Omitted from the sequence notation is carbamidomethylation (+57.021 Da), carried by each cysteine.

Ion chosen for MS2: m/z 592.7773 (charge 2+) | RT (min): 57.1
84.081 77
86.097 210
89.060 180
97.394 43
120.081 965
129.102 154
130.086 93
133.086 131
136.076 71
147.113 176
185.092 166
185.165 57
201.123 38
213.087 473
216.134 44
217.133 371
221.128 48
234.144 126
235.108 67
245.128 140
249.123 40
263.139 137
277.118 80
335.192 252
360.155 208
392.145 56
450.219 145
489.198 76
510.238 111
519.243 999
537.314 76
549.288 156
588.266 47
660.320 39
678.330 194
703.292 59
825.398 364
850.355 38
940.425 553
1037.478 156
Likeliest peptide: FPDFEVDTSK
How sure: 99%
Competing matches: -
Chemical formula: C54H77N11O19 | Intensity explained: 86% | Bond coverage: 9 of 9 | Protein: Thioredoxin domain-containing protein (PLOB_00000674, A0ABN8N4E5) | Species: Porites lobata | Residues the ladder does not order: none
Peak assignments: 84.081 (K-NH3 immonium) | 120.081 (F immonium) | 129.102 (y1-H2O) | 130.086 (y1-NH3) | 147.113 (y1) | 185.092 (int(PD-CO)) | 213.087 (int(PD)) | 216.134 (y2-H2O) | 217.133 (a2) | 234.144 (y2) | 245.128 (b2) | 249.123 (int(FE-CO)) | 277.118 (int(FE)) | 335.192 (y3) | 360.155 (b3) | 392.145 (int(DFE)) | 450.219 (y4) | 489.198 (int(PDFE)) | 510.238 (y9-H2O++) | 519.243 (y9++) | 549.288 (y5) | 588.266 (int(PDFEV)) | 660.320 (y6-H2O) | 678.330 (y6) | 703.292 (int(PDFEVD)) | 825.398 (y7) | 850.355 (b7) | 940.425 (y8) | 1037.478 (y9)

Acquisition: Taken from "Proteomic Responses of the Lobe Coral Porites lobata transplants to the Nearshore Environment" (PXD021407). Organism: Porites lobata. The proteins were cleaved with trypsin. Instrument: Q Exactive; fragmentation: HCD.